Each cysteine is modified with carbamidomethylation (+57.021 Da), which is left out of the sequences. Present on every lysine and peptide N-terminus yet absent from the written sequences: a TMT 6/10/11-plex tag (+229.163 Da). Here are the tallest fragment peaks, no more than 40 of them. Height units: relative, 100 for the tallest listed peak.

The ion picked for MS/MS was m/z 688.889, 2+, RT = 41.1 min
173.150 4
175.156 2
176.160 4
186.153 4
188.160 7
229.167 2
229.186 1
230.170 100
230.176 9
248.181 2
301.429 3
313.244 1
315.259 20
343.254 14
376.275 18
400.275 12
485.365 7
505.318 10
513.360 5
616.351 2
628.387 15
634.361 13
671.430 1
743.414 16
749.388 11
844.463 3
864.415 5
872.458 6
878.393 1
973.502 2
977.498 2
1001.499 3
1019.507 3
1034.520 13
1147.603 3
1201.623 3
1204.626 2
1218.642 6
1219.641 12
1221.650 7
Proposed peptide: IGLDDEEK 0.99
PTMs: only the fixed ones
Formula: C54[13C]8H103N11[15N]2O21
Share of listed intensity explained: 78%
Bond coverage: 7 of 7
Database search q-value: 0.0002
Source protein: Unconventional myosin-VI (Myo6, Q64331)
Neutral mass: 1375.763 Da
Residues the ladder does not order: none
Ions assigned:
- 230.170: cleaved tag
- 315.259: a1
- 343.254: b1
- 376.275: y1
- 400.275: b2
- 485.365: a3
- 505.318: y2
- 513.360: b3
- 616.351: y3-H2O
- 628.387: b4
- 634.361: y3
- 743.414: b5
- 749.388: y4
- 844.463: a6
- 864.415: y5
- 872.458: b6
- 973.502: a7
- 977.498: y6
- 1001.499: b7
- 1034.520: y7

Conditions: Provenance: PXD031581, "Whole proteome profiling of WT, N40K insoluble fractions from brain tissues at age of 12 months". The sample derives from Mus musculus. Experimental condition: run type: fraction series; material: hippocampus; time: 12 months of age; extract: RIPA-insoluble fraction (8 M urea, 2% SDS); tmt mix: wild type and N40K transgenic; fraction: 30. Proteins were proteolysed with trypsin. The instrument in this experiment was Q Exactive HF; ions were fragmented by HCD.